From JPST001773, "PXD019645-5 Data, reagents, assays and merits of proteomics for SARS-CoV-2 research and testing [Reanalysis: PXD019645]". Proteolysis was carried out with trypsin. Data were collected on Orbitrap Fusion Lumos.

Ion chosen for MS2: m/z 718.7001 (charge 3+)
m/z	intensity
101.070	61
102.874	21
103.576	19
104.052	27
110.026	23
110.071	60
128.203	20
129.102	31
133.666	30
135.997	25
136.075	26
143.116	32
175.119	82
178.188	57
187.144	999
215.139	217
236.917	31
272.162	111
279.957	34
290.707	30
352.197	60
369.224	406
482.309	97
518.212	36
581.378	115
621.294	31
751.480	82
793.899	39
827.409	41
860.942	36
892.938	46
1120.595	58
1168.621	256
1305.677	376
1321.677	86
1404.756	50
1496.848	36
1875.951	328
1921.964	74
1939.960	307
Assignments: 104.052: imm. M, 110.071: imm. H, 175.119: y1, 187.144: a2, 215.139: b2, 272.162: b3, 352.197: y3-NH3, 369.224: y3, 482.309: y4, 581.378: y5, 751.480: y7, 1168.621: y11, 1305.677: y12, 1404.756: y13, 1875.951: y18-CH4SO, 1921.964: y18-H2O, 1939.960: y18
Leading candidate: TIGVM(ox)TMVHGDNMGLVLPPR - 0.80; or TIGVMTM(ox)VHGDNMGLVLPPR - 0.15